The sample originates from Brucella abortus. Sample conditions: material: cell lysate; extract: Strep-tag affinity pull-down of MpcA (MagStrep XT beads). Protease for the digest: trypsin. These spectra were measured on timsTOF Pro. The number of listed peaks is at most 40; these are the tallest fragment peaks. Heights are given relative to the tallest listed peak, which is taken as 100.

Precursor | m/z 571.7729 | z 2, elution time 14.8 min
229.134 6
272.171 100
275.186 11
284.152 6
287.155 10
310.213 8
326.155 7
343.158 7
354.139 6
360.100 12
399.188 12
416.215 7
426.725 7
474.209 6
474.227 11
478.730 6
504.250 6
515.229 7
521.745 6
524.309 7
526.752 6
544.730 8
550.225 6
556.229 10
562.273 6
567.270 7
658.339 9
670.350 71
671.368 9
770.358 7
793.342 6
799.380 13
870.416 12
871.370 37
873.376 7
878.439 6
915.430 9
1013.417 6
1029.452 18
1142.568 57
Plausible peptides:
- IN(+0.98)DEPVSDPR - fairly high
Monoisotopic mass: 1141.5251 Da | Error: +5.3 ppm | Matched intensity: 50% | Protein match: Tyrosine--tRNA ligase (tyrS, Q57DI5) | Residues: 379-388 | Species: Brucella abortus | Precursor neutral mass: 1141.531 Da | Order not shown by the fragments: N2-D3, S7-D8, P9-R10
Identified fragments: 272.171 y2; 474.227 y4; 287.155 y5^2+; 670.350 y6; 799.380 y7; 1029.452 y9; 515.229 y9^2+; 871.370 b8; 399.188 PVSD internal